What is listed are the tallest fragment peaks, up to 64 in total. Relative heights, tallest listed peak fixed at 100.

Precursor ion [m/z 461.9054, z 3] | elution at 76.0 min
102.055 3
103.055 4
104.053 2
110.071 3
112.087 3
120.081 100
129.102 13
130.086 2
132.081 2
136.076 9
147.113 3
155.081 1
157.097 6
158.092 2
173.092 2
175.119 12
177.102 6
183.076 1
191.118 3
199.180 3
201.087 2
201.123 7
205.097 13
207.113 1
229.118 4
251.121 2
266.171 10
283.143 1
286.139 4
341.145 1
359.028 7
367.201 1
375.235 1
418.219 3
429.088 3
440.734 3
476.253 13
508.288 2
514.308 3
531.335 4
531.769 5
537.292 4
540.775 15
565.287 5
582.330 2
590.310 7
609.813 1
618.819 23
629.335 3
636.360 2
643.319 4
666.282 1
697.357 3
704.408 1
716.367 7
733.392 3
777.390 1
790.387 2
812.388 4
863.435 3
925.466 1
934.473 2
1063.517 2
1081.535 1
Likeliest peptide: FGVEAFSDSLRR [99%]
Elemental formula: C61H94N18O19
Matched intensity: 77%
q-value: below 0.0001
Source protein: Retinol dehydrogenase 1 (rdh1, A0A8C4IL34)
Species: Dicentrarchus labrax
Observed mass: 1382.694 Da
Fragment ions:
102.055 3 imm. E
103.055 4 ?
104.053 2 ?
110.071 3 ?
112.087 3 imm. R-NH3
120.081 100 imm. F
129.102 13 internal-GV-CO
130.086 2 ?
132.081 2 ?
136.076 9 ?
147.113 3 ?
155.081 1 ?
157.097 6 internal-GV
158.092 2 y1-NH3
173.092 2 internal-EA-CO
175.119 12 y1
177.102 6 a2
183.076 1 internal-EA-H2O
191.118 3 ?
199.180 3 ?
201.087 2 internal-EA
201.123 7 internal-SL
205.097 13 b2
207.113 1 ?
229.118 4 internal-VE
251.121 2 ?
266.171 10 y4^2
283.143 1 ?
286.139 4 internal-GVE
341.145 1 ?
359.028 7 ?
367.201 1 y6^2
375.235 1 ?
418.219 3 ?
429.088 3 ?
440.734 3 y7^2
476.253 13 y8^2
508.288 2 ?
514.308 3 y4-NH3
531.335 4 y4
531.769 5 y9-H2O^2
537.292 4 ?
540.775 15 y9^2
565.287 5 ?
582.330 2 ?
590.310 7 y10^2
609.813 1 y11-H2O^2
618.819 23 y11^2
629.335 3 y5-NH3
636.360 2 ?
643.319 4 ?
666.282 1 ?
697.357 3 ?
704.408 1 ?
716.367 7 y6-NH3
733.392 3 y6
777.390 1 ?
790.387 2 ?
812.388 4 ?
863.435 3 y7-NH3
925.466 1 ?
934.473 2 y8-NH3
1063.517 2 y9-NH3
1081.535 1 ?

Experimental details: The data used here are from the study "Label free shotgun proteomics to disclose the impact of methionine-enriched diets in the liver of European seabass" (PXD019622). The sample originates from Dicentrarchus labrax. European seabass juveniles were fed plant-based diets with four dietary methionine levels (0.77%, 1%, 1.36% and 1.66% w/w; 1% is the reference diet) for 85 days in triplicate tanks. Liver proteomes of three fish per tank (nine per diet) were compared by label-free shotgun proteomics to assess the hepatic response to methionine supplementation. Conditions of this sample: material: liver; time: 85 days of feeding. Digestion was done with trypsin. The mass spectrometer was Q Exactive.